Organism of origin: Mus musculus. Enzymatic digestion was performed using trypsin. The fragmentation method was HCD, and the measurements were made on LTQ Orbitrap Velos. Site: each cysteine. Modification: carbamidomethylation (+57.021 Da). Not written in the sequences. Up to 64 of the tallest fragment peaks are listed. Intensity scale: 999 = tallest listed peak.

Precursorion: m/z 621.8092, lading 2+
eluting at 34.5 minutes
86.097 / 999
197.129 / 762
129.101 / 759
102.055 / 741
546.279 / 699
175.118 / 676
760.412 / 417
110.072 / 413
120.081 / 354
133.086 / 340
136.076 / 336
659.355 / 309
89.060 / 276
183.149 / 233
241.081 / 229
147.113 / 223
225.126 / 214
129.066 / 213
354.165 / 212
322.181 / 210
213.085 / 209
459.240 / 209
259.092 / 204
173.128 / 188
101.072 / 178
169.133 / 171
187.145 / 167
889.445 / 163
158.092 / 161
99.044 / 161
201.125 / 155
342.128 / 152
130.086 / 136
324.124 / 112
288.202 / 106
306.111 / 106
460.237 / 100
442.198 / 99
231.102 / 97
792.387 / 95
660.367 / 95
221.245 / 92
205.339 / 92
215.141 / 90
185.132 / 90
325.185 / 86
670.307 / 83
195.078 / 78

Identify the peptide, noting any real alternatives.
[-17.0265]-QIEETLSHFR (confident)

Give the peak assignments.
- y1 +R, 175.118
- y2 +F, 322.181
- y3 +H, 459.240
- y4 +S, 546.279
- y5 +L, 659.355
- y6 +T, 760.412
- y7 +E, 889.445
- b2 +[-17.0265]-QI, 225.126
- b3 +E, 354.165
- y1-NH3, 158.092
- a2, 197.129
- EE-H2O internal, 241.081
- EE internal, 259.092
- immonium L/I, 86.097
- immonium Q, 101.072
- immonium E, 102.055
- immonium H, 110.072
- immonium F, 120.081

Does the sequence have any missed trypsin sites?
Zero.

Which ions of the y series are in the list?
y1, y2, y3, y4, y5, y6 and y7.

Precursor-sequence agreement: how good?
The calculated value is m/z 621.8093, and the resulting error is -0.2 ppm.